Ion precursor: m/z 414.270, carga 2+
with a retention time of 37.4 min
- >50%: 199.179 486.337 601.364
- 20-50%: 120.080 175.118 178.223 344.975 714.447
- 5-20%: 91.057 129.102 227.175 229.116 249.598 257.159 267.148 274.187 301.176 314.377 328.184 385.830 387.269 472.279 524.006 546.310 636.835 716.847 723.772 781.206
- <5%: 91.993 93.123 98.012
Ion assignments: 175.118 (y1 +R), 274.187 (y2 +V), 387.269 (y3 +I), 486.337 (y4 +V), 601.364 (y5 +D), 714.447 (y6 +L), 227.175 (b2 +IL), 257.159 (y2-NH3), 199.179 (a2), 229.116 (int LD), 328.184 (int LDV)
Peptide call: ILDVIVR (99%)
Modified residues: none; Chemical formula: C38H70N10O10; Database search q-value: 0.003; Source protein: Putative oxidoreductase SadH (MSMEI_4926, I7FJ79); Position in protein: 248-254; Species: Mycolicibacterium smegmatis; Neutral mass: 826.525 Da; Order taken from the database: none

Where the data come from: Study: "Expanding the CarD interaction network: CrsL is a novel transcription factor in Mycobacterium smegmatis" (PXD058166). Organism(s): Mycolicibacterium smegmatis. Experimental condition: material: cells; genotype: ApeB-FLAG; treatment: anhydrotetracycline induction; dose: 10 ng/mL anhydrotetracycline; time: stationary phase (24 h); medium: Middlebrook 7H9 with 0.2% glycerol and 0.05% Tween 80; extract: anti-FLAG immunoprecipitation eluate. enzyme=trypsin. The spectra come from Orbitrap Fusion Lumos, and fragmentation was by HCD.